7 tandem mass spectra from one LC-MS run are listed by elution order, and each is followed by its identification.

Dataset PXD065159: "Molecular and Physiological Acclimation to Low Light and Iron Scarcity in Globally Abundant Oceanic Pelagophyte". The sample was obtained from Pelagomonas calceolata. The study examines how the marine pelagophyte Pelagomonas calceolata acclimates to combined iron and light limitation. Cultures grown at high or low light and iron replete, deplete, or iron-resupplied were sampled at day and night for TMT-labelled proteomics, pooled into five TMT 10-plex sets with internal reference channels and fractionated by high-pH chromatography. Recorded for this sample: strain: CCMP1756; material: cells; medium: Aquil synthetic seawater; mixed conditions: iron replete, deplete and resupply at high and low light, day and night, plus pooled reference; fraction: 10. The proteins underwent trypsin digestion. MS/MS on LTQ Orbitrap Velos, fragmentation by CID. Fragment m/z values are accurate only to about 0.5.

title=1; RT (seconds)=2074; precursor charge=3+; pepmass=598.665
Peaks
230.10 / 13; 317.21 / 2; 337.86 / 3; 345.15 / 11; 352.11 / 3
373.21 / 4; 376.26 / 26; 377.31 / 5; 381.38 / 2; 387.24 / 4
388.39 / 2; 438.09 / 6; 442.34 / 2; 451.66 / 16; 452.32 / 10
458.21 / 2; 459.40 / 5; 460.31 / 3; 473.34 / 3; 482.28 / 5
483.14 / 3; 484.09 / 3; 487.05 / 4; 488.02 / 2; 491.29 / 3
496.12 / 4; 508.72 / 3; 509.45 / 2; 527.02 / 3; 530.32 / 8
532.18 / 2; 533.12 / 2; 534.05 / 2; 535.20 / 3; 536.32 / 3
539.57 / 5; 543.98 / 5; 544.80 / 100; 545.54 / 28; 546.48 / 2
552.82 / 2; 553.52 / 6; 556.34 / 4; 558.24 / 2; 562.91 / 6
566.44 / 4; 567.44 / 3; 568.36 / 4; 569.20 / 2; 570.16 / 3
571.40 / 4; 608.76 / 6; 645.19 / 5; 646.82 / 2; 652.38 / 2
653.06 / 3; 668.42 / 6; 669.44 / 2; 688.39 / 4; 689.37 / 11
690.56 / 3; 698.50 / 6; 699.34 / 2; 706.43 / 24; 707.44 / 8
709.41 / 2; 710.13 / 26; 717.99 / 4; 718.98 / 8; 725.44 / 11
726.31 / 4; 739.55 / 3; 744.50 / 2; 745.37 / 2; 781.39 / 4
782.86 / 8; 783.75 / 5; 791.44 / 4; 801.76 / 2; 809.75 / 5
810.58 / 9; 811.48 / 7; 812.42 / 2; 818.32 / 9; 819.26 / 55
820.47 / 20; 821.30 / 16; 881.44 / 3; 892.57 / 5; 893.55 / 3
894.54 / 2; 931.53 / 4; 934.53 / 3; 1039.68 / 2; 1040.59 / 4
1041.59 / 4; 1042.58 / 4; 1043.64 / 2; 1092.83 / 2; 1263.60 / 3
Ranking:
1. (+229.16)-DK(+229.16)AEADQSDK(+229.16) (very high)
Explained peaks: a_1 (317.21) | b_1 (345.15) | y_1 (376.26) | y_1 M+1 (377.31) | b_4^2 (451.66) | y_2 (491.29) | b_6^2 (544.80) | y_4-NH3 (689.37) | y_4-NH3 M+1 (690.56) | y_4 (706.43) | y_4 M+1 (707.44) | b_9^2 (710.13) | y_9^2 (725.44) | y_6 (892.57) | y_6 M+1 (893.55)

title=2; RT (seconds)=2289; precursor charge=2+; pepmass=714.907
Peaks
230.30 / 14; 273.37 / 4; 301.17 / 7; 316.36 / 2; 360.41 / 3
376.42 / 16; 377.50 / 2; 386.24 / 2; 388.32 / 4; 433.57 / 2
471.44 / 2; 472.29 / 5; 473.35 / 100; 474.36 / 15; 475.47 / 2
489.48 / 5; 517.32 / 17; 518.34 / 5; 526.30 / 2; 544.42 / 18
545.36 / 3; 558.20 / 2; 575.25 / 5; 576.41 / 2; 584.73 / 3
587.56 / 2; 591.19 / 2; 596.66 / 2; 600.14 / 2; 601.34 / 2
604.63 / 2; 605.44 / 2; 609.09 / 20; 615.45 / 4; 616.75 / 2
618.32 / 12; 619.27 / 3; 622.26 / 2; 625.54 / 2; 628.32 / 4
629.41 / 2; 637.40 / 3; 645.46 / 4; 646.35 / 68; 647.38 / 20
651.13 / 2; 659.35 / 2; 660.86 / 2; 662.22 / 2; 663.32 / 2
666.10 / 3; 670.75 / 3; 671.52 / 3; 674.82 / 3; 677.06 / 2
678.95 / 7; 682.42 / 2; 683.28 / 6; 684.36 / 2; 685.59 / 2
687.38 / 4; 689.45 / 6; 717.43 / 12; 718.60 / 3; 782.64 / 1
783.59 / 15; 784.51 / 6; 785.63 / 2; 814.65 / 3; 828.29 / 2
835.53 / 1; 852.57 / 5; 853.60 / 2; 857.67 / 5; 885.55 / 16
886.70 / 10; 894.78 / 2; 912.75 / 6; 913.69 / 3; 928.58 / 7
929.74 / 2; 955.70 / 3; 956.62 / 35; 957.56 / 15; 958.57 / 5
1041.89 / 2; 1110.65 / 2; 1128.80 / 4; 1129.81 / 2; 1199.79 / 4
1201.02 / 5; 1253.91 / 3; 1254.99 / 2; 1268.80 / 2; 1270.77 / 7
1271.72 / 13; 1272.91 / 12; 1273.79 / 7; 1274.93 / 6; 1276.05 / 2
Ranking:
1. (+229.16)-ASEEAPAAPK(+229.16) (very high)
Explained peaks: a_1 (273.37) | b_1 (301.17) | y_1 (376.42) | y_1 M+1 (377.50) | b_2 (388.32) | y_2 (473.35) | y_2 M+1 (474.36) | b_3 (517.32) | b_3 M+1 (518.34) | y_3 (544.42) | y_3 M+1 (545.36) | y_4 (615.45) | a_4 (618.32) | b_4-H2O (628.32) | b_4-H2O M+1 (629.41) | b_4 (646.35) | b_4 M+1 (647.38) | a_5 (689.45) | b_5 (717.43) | b_5 M+1 (718.60) | y_6 (783.59) | y_6 M+1 (784.51) | b_7 (885.55) | b_7 M+1 (886.70) | a_8 (928.58) | b_8 (956.62) | b_8 M+1 (957.56) | y_9 (1128.80) | y_9 M+1 (1129.81)

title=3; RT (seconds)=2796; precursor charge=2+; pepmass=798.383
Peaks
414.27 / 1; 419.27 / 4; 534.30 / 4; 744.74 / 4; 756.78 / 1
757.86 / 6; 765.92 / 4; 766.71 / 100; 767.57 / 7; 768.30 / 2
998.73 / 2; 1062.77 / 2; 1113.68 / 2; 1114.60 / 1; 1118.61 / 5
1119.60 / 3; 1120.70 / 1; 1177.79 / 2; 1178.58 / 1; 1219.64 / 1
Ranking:
1. (+229.16)-M(+15.99)TPSPTSDDMLR (high)
Explained peaks: y_3 (419.27) | y_4 (534.30) | y_10 (1118.61) | y_10 M+1 (1119.60)

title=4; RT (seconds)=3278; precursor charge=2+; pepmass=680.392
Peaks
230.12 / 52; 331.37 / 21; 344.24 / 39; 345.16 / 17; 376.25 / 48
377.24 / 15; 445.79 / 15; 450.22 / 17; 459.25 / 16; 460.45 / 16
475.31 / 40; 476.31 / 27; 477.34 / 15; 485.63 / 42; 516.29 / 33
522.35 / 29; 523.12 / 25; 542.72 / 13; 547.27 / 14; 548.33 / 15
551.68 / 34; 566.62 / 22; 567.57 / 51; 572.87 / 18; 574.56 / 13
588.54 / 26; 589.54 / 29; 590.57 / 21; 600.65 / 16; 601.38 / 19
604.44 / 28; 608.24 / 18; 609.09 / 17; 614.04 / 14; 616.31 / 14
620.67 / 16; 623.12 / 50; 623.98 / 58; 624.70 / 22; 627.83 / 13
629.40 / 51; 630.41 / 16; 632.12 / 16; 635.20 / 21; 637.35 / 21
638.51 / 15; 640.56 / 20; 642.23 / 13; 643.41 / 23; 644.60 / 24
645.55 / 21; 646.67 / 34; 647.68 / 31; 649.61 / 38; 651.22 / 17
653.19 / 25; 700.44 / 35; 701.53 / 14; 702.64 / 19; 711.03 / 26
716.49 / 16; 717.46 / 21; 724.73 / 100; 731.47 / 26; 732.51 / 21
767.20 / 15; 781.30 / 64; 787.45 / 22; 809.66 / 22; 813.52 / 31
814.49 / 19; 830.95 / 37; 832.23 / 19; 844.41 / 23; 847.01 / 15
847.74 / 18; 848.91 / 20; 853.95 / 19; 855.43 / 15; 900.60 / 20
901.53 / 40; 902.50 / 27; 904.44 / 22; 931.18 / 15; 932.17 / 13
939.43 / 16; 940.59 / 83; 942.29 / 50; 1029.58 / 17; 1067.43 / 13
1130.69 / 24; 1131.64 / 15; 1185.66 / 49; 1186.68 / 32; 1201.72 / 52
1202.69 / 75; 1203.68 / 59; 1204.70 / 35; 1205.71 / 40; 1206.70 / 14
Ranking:
1. (+229.16)-TQGIALSLGDR (high)
Explained peaks: b_1 (331.37) | b_2 (459.25) | b_3 (516.29) | y_5 (547.27) | a_4 (601.38) | b_4 (629.40) | b_4 M+1 (630.41) | b_5 (700.44) | b_5 M+1 (701.53) | y_7 (731.47) | b_6 (813.52) | b_6 M+1 (814.49) | y_8 (844.41) | b_7 (900.60) | y_9 (901.53) | y_9 M+1 (902.50) | y_10 (1029.58) | b_10 (1185.66) | b_10 M+1 (1186.68)

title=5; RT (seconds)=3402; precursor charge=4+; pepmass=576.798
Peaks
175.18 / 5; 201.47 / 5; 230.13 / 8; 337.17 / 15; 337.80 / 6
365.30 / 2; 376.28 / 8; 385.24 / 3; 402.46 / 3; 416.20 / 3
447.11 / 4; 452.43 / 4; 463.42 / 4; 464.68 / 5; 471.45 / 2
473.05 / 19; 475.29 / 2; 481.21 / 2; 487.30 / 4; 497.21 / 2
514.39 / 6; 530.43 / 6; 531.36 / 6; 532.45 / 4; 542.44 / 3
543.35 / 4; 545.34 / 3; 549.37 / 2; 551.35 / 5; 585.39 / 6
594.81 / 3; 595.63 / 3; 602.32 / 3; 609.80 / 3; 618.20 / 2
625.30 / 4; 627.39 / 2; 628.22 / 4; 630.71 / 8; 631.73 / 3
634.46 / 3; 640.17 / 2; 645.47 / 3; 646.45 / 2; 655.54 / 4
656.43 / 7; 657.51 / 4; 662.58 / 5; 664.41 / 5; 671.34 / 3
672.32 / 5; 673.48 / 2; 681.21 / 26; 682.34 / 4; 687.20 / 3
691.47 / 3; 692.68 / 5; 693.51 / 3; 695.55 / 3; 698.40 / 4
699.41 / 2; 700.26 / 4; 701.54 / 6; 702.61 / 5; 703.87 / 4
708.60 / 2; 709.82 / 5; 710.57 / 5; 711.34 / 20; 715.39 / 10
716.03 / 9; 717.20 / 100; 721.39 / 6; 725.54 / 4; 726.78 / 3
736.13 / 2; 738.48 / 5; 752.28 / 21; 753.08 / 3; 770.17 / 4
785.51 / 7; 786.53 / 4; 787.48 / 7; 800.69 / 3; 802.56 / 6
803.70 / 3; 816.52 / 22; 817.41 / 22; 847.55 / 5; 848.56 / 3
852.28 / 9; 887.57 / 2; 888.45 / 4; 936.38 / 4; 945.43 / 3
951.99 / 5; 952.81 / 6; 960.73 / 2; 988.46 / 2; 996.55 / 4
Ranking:
1. (+229.16)-WAASAMLREDAAEAAEARR (very high)
Explained peaks: y_1 (175.18) | y_6^2 (337.17) | b_1 (416.20) | y_9^2 (473.05) | b_2 (487.30) | y_4 (531.36) | y_5 (602.32) | b_4 (645.47) | b_10^2 (681.21) | b_12^2 (752.28) | y_7 (802.56) | y_7 M+1 (803.70) | b_13^2 (816.52) | b_6 (847.55) | b_6 M+1 (848.56) | b_14^2 (852.28)

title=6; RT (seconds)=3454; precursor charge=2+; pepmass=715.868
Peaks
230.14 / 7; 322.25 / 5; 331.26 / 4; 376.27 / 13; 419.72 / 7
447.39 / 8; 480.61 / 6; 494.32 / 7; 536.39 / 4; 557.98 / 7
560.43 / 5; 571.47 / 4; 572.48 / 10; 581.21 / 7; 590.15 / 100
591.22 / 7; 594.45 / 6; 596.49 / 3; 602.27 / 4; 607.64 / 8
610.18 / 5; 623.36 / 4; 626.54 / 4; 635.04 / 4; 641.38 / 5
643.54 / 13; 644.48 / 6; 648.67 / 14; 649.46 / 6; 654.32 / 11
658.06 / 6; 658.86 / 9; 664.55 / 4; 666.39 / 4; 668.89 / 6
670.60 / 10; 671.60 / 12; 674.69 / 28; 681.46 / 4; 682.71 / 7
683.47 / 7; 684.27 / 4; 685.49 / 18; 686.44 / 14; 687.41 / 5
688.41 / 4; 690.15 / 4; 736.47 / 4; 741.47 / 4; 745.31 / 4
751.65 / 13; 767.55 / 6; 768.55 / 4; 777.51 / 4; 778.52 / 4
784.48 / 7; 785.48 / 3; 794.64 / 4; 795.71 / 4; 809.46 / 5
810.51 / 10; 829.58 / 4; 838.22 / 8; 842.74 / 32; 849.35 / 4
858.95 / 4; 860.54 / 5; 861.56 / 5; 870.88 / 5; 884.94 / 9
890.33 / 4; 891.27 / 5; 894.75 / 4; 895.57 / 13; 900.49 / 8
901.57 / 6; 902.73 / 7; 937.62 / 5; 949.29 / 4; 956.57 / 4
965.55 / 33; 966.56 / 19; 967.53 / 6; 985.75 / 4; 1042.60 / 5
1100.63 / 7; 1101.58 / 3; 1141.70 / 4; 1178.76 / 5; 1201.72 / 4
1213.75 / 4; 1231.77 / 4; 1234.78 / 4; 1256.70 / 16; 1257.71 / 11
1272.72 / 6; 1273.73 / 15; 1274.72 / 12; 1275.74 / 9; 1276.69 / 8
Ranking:
1. (+229.16)-TYC(+57.02)LQFVDR (high)
Explained peaks: b_1 (331.26) | b_2 (494.32) | y_4 (536.39) | b_3 (654.32) | y_5 (664.55) | b_4 (767.55) | b_4 M+1 (768.55) | y_6 (777.51) | b_5 (895.57) | y_7 (937.62) | b_6 (1042.60) | y_8 (1100.63) | y_8 M+1 (1101.58) | b_7 (1141.70) | b_8 (1256.70) | b_8 M+1 (1257.71)

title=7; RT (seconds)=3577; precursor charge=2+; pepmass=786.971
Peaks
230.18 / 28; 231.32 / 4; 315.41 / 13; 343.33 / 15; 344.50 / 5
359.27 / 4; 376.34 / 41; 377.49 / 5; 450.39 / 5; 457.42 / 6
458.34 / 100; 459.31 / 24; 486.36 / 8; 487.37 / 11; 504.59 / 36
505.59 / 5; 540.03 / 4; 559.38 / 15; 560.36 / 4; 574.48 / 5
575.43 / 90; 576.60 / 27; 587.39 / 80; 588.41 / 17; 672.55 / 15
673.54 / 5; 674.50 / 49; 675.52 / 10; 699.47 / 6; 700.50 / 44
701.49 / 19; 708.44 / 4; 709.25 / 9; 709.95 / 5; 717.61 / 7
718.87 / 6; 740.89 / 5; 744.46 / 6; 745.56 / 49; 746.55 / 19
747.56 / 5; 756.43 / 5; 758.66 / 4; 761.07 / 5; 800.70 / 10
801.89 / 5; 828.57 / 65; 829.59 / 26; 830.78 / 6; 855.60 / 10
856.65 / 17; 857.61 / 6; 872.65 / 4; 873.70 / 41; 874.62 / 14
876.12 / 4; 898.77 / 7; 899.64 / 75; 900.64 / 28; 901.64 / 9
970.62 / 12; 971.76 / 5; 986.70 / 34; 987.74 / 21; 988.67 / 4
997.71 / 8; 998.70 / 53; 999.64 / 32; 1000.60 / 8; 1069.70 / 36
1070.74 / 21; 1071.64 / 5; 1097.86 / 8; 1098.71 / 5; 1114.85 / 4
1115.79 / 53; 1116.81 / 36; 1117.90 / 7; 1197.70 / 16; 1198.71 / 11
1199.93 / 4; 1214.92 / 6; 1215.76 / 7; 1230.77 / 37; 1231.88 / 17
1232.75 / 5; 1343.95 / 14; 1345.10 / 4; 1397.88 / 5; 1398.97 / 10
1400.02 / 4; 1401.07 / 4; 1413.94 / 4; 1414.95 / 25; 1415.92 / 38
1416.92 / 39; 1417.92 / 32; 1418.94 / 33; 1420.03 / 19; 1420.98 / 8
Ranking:
1. (+229.16)-IDELQAVAQK(+229.16) (very high)
Explained peaks: a_1 (315.41) | b_1 (343.33) | y_1-NH3 (359.27) | y_1 (376.34) | y_1 M+1 (377.49) | b_2 (458.34) | b_2 M+1 (459.31) | y_2-H2O (486.36) | y_2-NH3 (487.37) | y_2 (504.59) | y_2 M+1 (505.59) | a_3 (559.38) | y_3 (575.43) | y_3 M+1 (576.60) | b_3 (587.39) | b_3 M+1 (588.41) | a_4 (672.55) | y_4 (674.50) | y_4 M+1 (675.52) | b_4 (700.50) | b_4 M+1 (701.49) | y_5 (745.56) | y_5 M+1 (746.55) | b_5 (828.57) | b_5 M+1 (829.59) | y_6-H2O (855.60) | y_6-NH3 (856.65) | y_6-NH3 M+1 (857.61) | y_6 (873.70) | y_6 M+1 (874.62) | b_6 (899.64) | b_6 M+1 (900.64) | a_7 (970.62) | y_7 (986.70) | y_7 M+1 (987.74) | b_7 (998.70) | b_7 M+1 (999.64) | b_8 (1069.70) | b_8 M+1 (1070.74) | y_8 (1115.79) | y_8 M+1 (1116.81) | b_9 (1197.70) | b_9 M+1 (1198.71) | y_9 (1230.77) | y_9 M+1 (1231.88)